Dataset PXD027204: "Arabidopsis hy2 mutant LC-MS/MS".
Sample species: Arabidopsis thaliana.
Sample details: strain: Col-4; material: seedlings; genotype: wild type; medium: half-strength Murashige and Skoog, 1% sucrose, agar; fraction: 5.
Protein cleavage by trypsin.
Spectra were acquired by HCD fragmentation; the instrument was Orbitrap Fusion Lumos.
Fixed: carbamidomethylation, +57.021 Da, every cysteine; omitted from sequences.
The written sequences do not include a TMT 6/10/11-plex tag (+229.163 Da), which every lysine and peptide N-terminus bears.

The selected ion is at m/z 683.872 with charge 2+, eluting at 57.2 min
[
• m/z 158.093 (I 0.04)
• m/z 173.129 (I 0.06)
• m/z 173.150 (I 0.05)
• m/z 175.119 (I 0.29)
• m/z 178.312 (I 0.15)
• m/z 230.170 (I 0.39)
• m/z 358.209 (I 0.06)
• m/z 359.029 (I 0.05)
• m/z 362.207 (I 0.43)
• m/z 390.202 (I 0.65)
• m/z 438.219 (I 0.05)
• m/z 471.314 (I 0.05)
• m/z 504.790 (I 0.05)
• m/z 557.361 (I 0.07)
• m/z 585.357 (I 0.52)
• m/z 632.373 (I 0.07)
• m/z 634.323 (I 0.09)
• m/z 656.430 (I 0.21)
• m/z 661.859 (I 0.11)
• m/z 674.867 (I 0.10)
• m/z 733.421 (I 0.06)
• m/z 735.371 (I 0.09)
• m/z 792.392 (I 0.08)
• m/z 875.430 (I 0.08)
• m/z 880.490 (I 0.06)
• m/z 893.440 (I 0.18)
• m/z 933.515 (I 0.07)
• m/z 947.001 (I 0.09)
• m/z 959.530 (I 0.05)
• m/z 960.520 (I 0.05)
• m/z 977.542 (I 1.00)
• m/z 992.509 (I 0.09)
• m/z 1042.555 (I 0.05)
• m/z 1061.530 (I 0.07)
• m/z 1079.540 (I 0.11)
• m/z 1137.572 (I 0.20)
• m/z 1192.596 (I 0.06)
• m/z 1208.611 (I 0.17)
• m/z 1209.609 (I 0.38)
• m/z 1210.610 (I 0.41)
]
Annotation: 175.12 y1; 632.37 y6; 733.42 y7; 880.49 y8; 977.54 y9; 390.20 b1; 634.32 b3; 735.37 b4; 792.39 b5; 893.44 b6; 992.51 b7; 1079.54 b8; 158.09 y1-NH3; 358.21 y3-NH3; 959.53 y9-H2O; 960.52 y9-NH3; 875.43 b6-H2O; 1061.53 b8-H2O; 362.21 a1; 674.87 parent-H2O++; 230.17 cleaved tag
Call: CPFTGTVSIR (99%)
Mods: only the fixed ones
Chemical formula: C57[13C]4H100N15[15N]O17S
Calculated monoisotopic mass: 1365.7278 Da
Bonds covered: 9 of 9
Measured neutral mass: 1365.729 Da
Residues whose order the peaks leave open: none